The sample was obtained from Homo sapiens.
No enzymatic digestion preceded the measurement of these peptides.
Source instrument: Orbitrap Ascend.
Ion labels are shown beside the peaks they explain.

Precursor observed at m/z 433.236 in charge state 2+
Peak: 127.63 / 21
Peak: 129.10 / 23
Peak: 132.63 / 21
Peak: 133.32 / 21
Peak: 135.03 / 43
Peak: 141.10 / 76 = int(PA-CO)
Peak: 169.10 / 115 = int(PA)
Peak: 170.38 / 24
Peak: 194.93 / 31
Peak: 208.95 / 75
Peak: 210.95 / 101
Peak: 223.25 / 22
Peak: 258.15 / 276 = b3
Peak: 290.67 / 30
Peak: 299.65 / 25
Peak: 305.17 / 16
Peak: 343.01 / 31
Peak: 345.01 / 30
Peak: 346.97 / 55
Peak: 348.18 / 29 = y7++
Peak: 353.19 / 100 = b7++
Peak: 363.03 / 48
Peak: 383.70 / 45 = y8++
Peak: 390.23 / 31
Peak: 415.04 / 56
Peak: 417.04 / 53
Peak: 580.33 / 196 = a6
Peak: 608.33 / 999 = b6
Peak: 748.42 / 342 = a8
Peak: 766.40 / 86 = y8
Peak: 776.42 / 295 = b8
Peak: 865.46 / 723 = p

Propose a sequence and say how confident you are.
VASRGHPAA
Estimated probability: 98%